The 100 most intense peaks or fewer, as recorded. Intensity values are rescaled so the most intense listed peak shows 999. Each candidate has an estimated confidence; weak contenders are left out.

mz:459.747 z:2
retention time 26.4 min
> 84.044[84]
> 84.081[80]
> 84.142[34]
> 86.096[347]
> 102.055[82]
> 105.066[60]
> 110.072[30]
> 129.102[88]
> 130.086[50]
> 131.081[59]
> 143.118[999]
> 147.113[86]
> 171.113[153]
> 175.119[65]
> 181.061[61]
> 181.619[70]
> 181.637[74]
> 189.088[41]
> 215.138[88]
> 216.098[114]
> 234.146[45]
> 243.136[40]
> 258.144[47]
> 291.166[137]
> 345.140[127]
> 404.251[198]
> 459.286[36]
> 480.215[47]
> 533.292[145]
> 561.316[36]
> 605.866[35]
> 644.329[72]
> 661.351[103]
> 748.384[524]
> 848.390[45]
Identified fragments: y1 +K at 147.113, y2 +S at 234.146, y3 +G at 291.166, y4 +L at 404.251, y5 +E at 533.292, y6 +Q at 661.351, y7 +S at 748.384, b2 +GI at 171.113, b3 +S at 258.144, y1-H2O at 129.102, y1-NH3 at 130.086, y6-NH3 at 644.329, a2 at 143.118, internal EL-CO at 215.138, internal SQ at 216.098, internal EL at 243.136, internal SQE at 345.140, immonium E-H2O at 84.044, immonium K-NH3 at 84.081, immonium L/I at 86.096, immonium E at 102.055
Candidate: GISQELGSK
How sure: near certain
Lower-ranked matches: none found
Elemental formula: C38H67N11O15 | Backbone bonds with an ion: 7 of 8 | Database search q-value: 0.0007 | Neutral mass: 917.479 Da

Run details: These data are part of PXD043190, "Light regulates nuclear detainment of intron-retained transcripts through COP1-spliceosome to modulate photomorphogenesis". The sample was sourced from Arabidopsis thaliana. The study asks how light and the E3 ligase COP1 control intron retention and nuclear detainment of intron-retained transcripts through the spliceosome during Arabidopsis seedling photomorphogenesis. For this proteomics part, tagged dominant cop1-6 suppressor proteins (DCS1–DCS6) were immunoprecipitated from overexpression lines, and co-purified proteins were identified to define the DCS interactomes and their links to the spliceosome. Sample conditions: genotype: DCS2 overexpression (YFP tag); treatment: immunoprecipitation bait DCS2 (YFP tag). Protein digestion was performed with trypsin. These are HCD spectra acquired on Orbitrap Fusion.